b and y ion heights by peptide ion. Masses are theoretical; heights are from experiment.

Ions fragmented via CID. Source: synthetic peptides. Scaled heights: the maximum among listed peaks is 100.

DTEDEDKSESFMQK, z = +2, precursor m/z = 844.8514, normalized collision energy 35
275.171:2.3 = y_2
346.124:4.7 = b_3
406.212:10.5 = y_3
428.697:2.3 = y_7^2
460.678:2.3 = b_8^2
461.151:5.8 = b_4
492.745:2.3 = y_8^2
525.199:4.7 = b_9^2
553.280:16.3 = y_4
568.715:3.5 = b_10^2
590.194:14.0 = b_5
614.779:16.3 = y_10^2
640.312:62.8 = y_5
642.249:2.3 = b_11^2
672.293:37.2 = y_11^2
705.221:15.1 = b_6
707.769:3.5 = b_12^2
736.814:26.7 = y_12^2
769.355:24.4 = y_6
771.799:5.8 = b_13^2
787.338:100.0 = y_13^2
833.316:4.7 = b_7
856.387:57.0 = y_7
920.348:5.8 = b_8
984.482:52.3 = y_8
1049.391:14.0 = b_9
1099.509:51.2 = y_9
1136.423:7.0 = b_10
1228.551:24.4 = y_10
1283.491:15.1 = b_11
1343.578:9.3 = y_11
1414.531:9.3 = b_12
1472.621:2.3 = y_12
1542.590:15.1 = b_13

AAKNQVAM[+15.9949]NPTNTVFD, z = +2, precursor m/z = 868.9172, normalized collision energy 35
271.176:2.0 = b_3
281.113:8.0 = y_2
380.182:2.0 = y_3
385.219:3.0 = b_4
481.229:5.0 = y_4
513.278:15.0 = b_5
521.261:1.0 = b_10^2
595.272:15.0 = y_5
612.346:55.0 = b_6
628.806:5.0 = b_12^2
679.330:30.0 = b_13^2
683.383:19.0 = b_7
696.320:9.0 = y_6
728.864:100.0 = b_14^2
793.373:86.0 = y_7
797.880:13.0 = y_14^2
802.398:99.0 = b_15^2
830.419:47.0 = b_8
833.399:6.0 = y_15^2
907.416:26.0 = y_8
944.462:56.0 = b_9
1041.515:2.0 = b_10
1054.451:13.0 = y_9
1125.488:51.0 = y_10
1142.562:12.0 = b_11
1224.557:11.0 = y_11
1256.605:15.0 = b_12
1352.615:2.0 = y_12
1357.653:11.0 = b_13
1456.721:6.0 = b_14
1466.658:8.0 = y_13

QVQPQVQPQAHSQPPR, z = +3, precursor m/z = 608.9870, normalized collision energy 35
228.134:2.0 = b_2
356.193:4.0 = b_3
361.191:1.0 = y_6^2
369.224:3.0 = y_3
453.246:2.0 = b_4
509.265:20.0 = y_9^2
573.294:5.0 = y_10^2
584.315:2.0 = y_5
622.828:5.0 = y_11^2
664.839:2.0 = b_12^2
686.858:2.0 = y_12^2
721.374:3.0 = y_6
735.384:100.0 = y_13^2
792.411:3.0 = y_7
799.413:21.0 = y_14^2
1017.522:3.0 = y_9

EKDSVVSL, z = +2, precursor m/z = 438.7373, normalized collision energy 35
132.102:7.5 = y_1
219.134:100.0 = y_2
318.202:14.0 = y_3
373.172:4.3 = b_3
374.216:1.1 = y_7^2
417.271:3.2 = y_4
559.272:4.3 = b_5
619.330:4.3 = y_6
658.341:18.3 = b_6
745.373:8.6 = b_7

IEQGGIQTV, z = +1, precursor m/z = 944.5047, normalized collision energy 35
347.193:5.0 = y_3
371.193:7.0 = b_3
428.214:2.0 = b_4
460.277:2.0 = y_4
485.235:12.0 = b_5
517.298:2.0 = y_5
574.320:16.0 = y_6
598.320:82.0 = b_6
702.378:73.0 = y_7
726.378:91.0 = b_7
827.426:100.0 = b_8
831.421:4.0 = y_8

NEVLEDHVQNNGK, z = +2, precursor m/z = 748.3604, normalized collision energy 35
244.093:22.0 = b_2
318.177:6.0 = y_3
330.177:1.0 = y_6^2
343.161:61.0 = b_3
432.220:22.0 = y_4
456.245:14.0 = b_4
468.725:1.0 = b_8^2
520.741:3.0 = y_9^2
560.279:30.0 = y_5
577.283:29.0 = y_10^2
585.288:8.0 = b_5
589.775:2.0 = b_10^2
626.818:100.0 = y_11^2
646.797:2.0 = b_11^2
659.347:27.0 = y_6
675.308:7.0 = b_12^2
691.339:14.0 = y_12^2
700.315:17.0 = b_6
796.406:45.0 = y_7
837.374:24.0 = b_7
911.433:58.0 = y_8
936.442:46.0 = b_8
1040.476:69.0 = y_9
1064.501:38.0 = b_9
1153.560:74.0 = y_10
1178.544:12.0 = b_10
1252.628:17.0 = y_11
1292.587:14.0 = b_11
1349.608:5.0 = b_12